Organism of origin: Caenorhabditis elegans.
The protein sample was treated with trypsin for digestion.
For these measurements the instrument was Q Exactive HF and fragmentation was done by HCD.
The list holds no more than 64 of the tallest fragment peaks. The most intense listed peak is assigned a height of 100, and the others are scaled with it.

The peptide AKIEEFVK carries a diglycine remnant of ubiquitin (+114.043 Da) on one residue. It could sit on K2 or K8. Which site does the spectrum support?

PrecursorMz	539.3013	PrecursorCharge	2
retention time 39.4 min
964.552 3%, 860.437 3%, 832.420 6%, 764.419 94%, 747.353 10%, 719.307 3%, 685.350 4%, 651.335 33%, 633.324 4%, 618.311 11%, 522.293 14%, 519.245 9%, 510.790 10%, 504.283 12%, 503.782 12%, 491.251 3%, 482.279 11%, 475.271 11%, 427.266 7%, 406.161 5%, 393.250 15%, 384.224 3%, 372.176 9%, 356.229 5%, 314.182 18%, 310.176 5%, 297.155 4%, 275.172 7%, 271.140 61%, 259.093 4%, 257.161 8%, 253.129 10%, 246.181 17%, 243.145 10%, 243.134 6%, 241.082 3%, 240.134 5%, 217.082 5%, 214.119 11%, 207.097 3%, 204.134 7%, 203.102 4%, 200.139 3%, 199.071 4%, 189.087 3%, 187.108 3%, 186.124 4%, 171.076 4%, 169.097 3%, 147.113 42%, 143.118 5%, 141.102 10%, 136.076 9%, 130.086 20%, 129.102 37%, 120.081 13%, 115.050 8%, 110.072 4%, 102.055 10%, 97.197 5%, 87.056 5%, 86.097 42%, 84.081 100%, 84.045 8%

The peptide is AK(+114.04)IEEFVK, with the modification on K2. The signal assigned to y1 at 147.113, y5 at 651.335 and y6 at 764.419 is compatible with K2 and not with K8.

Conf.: very high
Explained peaks:
  84.045 E-H2O immonium
  84.081 K-NH3 immonium
  86.097 L/I immonium
  102.055 E immonium
  120.081 F immonium
  129.102 y1-H2O
  130.086 y1-NH3
  147.113 y1
  241.082 internal-EE-H2O
  243.134 internal-IE
  246.181 y2
  259.093 internal-EE
  297.155 b2-NH3
  314.182 b2
  356.229 internal-K(+114.04)I
  372.176 internal-IEE
  393.250 y3
  406.161 internal-EEF
  427.266 b3
  503.782 y7++
  504.283 y4-H2O
  519.245 internal-IEEF
  522.293 y4
  633.324 y5-H2O
  651.335 y5
  685.350 b5
  764.419 y6
  832.420 b6